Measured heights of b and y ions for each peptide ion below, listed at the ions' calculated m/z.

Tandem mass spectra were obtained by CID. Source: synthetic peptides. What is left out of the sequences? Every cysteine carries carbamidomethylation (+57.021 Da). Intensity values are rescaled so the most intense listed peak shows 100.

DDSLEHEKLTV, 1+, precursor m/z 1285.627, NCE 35
mz:431.177 int:1 (b4) / mz:460.313 int:3 (y4) / mz:560.220 int:2 (b5) / mz:589.356 int:4 (y5) / mz:697.279 int:32 (b6) / mz:726.414 int:20 (y6) / mz:826.321 int:100 (b7) / mz:855.457 int:5 (y7) / mz:954.416 int:74 (b8) / mz:968.541 int:2 (y8)
mz:1055.573 int:55 (y9) / mz:1067.500 int:86 (b9) / mz:1168.548 int:78 (b10) / mz:1170.600 int:33 (y10)

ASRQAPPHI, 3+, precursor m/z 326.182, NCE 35
mz:132.102 int:2 (y1) / mz:158.092 int:1 (b3^2) / mz:159.076 int:3 (b2) / mz:222.122 int:6 (b4^2) / mz:232.137 int:29 (y4^2) / mz:257.640 int:61 (b5^2) / mz:267.655 int:4 (y5^2) / mz:269.161 int:4 (y2) / mz:306.167 int:30 (b6^2) / mz:315.178 int:2 (b3)
mz:354.693 int:1 (b7^2) / mz:366.214 int:21 (y3) / mz:409.735 int:15 (y7^2) / mz:423.222 int:16 (b8^2) / mz:443.236 int:7 (b4) / mz:453.251 int:39 (y8^2) / mz:463.266 int:100 (y4) / mz:514.273 int:14 (b5) / mz:534.303 int:4 (y5) / mz:611.326 int:1 (b6)

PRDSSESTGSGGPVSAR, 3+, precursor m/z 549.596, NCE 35
mz:167.098 int:1 (y3^2) / mz:175.119 int:3 (y1) / mz:185.098 int:1 (b3^2) / mz:246.156 int:7 (y2) / mz:254.161 int:3 (b2) / mz:265.158 int:38 (y5^2) / mz:272.130 int:1 (b5^2) / mz:293.669 int:14 (y6^2) / mz:322.180 int:6 (y7^2) / mz:333.188 int:42 (y3)
mz:336.651 int:7 (b6^2) / mz:365.696 int:15 (y8^2) / mz:369.188 int:2 (b3) / mz:380.167 int:14 (b7^2) / mz:394.206 int:21 (y9^2) / mz:430.691 int:25 (b8^2) / mz:432.257 int:14 (y4) / mz:444.730 int:17 (y10^2) / mz:456.220 int:4 (b4) / mz:459.202 int:30 (b9^2)
mz:488.246 int:8 (y11^2) / mz:502.718 int:64 (b10^2) / mz:529.309 int:100 (y5) / mz:543.252 int:39 (b5) / mz:552.768 int:1 (y12^2) / mz:559.739 int:16 (b12^2) / mz:586.331 int:74 (y6) / mz:596.284 int:2 (y13^2) / mz:608.265 int:2 (b13^2) / mz:639.800 int:6 (y14^2)
mz:643.352 int:100 (y7) / mz:657.800 int:26 (b14^2) / mz:672.295 int:25 (b6) / mz:697.313 int:1 (y15^2) / mz:730.384 int:46 (y8) / mz:736.834 int:4 (b16^2) / mz:759.327 int:19 (b7) / mz:787.406 int:48 (y9) / mz:860.374 int:19 (b8) / mz:888.453 int:4 (y10)
mz:917.396 int:12 (b9) / mz:975.485 int:1 (y11) / mz:1004.428 int:4 (b10) / mz:1061.449 int:5 (b11) / mz:1118.471 int:9 (b12)

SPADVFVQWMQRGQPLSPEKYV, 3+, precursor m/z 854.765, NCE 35
mz:256.129 int:2 (b3) / mz:371.156 int:10 (b4) / mz:409.245 int:2 (y3) / mz:470.225 int:10 (b5) / mz:538.287 int:8 (y4) / mz:617.293 int:9 (b6) / mz:635.340 int:22 (y5) / mz:716.361 int:15 (b7) / mz:722.372 int:27 (y6) / mz:723.353 int:22 (b12^2)
mz:766.898 int:18 (y13^2) / mz:815.893 int:100 (b14^2) / mz:835.456 int:4 (y7) / mz:844.420 int:9 (b8) / mz:920.962 int:17 (b16^2) / mz:932.509 int:28 (y8) / mz:964.478 int:11 (b17^2) / mz:973.501 int:22 (y16^2) / mz:1013.004 int:4 (b18^2) / mz:1030.499 int:9 (b9)
mz:1047.036 int:95 (y17^2) / mz:1077.526 int:3 (b19^2) / mz:1096.570 int:20 (y18^2) / mz:1117.589 int:5 (y10) / mz:1154.083 int:64 (y19^2) / mz:1223.105 int:5 (b21^2) / mz:1238.128 int:5 (y21^2) / mz:1289.598 int:5 (b11) / mz:1630.779 int:11 (b14) / mz:1927.948 int:2 (b17)

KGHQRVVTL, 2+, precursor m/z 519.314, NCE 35
mz:186.124 int:4 (b2) / mz:226.124 int:1 (b4^2) / mz:233.150 int:15 (y2) / mz:304.175 int:1 (b5^2) / mz:323.183 int:7 (b3) / mz:332.218 int:2 (y3) / mz:353.709 int:7 (b6^2) / mz:358.227 int:1 (y6^2) / mz:403.243 int:100 (b7^2) / mz:426.756 int:80 (y7^2)
mz:451.241 int:2 (b4) / mz:453.767 int:74 (b8^2) / mz:455.267 int:41 (y8^2) / mz:587.388 int:11 (y5) / mz:607.342 int:6 (b5) / mz:706.411 int:8 (b6) / mz:715.446 int:24 (y6) / mz:805.479 int:16 (b7) / mz:852.505 int:15 (y7) / mz:906.527 int:1 (b8)
mz:909.526 int:31 (y8)

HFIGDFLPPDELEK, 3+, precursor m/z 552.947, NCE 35
mz:195.123 int:1 (y3^2) / mz:199.613 int:1 (b3^2) / mz:228.124 int:1 (b4^2) / mz:276.155 int:1 (y2) / mz:285.135 int:1 (b2) / mz:317.158 int:1 (y5^2) / mz:359.171 int:4 (b6^2) / mz:365.685 int:1 (y6^2) / mz:389.239 int:1 (y3) / mz:414.211 int:100 (y7^2)
mz:415.713 int:38 (b7^2) / mz:455.240 int:1 (b4) / mz:464.240 int:5 (b8^2) / mz:470.753 int:2 (y8^2) / mz:512.766 int:1 (b9^2) / mz:518.282 int:1 (y4) / mz:570.267 int:3 (b5) / mz:570.280 int:3 (b10^2) / mz:630.311 int:1 (y11^2) / mz:691.343 int:1 (b12^2)
mz:717.336 int:33 (b6) / mz:730.362 int:6 (y6) / mz:755.864 int:2 (b13^2) / mz:827.415 int:50 (y7) / mz:830.420 int:46 (b7) / mz:940.499 int:1 (y8) / mz:1139.552 int:1 (b10)